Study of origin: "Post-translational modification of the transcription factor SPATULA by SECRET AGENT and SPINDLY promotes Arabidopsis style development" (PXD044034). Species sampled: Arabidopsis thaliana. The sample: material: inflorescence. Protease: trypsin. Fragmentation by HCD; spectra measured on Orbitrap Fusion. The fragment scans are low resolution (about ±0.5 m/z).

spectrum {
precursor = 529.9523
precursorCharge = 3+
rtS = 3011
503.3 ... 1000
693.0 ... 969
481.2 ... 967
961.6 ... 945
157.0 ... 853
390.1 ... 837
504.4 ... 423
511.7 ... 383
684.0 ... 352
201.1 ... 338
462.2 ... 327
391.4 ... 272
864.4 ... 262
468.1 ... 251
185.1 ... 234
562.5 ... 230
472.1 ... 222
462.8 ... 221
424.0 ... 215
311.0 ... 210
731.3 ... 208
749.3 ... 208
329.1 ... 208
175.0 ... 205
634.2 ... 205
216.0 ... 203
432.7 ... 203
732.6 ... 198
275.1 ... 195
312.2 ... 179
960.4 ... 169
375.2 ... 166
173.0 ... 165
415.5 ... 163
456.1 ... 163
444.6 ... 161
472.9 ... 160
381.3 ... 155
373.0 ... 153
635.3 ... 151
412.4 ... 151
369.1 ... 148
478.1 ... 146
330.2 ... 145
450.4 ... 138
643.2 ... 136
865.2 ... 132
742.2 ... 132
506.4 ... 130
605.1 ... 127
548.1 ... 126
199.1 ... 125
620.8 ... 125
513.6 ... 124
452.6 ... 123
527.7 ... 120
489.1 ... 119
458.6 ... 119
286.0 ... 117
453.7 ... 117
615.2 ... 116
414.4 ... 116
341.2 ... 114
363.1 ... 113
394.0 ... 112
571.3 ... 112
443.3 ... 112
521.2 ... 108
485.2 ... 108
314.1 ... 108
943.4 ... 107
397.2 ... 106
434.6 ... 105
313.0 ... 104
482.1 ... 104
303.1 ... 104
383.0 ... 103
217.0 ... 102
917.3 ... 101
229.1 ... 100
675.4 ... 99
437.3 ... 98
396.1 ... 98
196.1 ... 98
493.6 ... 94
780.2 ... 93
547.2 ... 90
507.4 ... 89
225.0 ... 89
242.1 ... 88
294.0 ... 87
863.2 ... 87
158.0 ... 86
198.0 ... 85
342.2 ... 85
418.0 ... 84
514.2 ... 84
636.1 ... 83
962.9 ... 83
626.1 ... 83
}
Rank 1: RDPHENPDIKPIR with an M+1 precursor
Estimated probability: 60%
Other contenders: another sequence or form 40%
Measured neutral mass: 1586.835 Da (M+1 peak)
Fragment matches: y1-H2O 157.0, y1 175.0, a3 341.2, b3 369.1, b6++ 375.2, b8++ 481.2, b4 506.4, b6 749.3, b8 961.6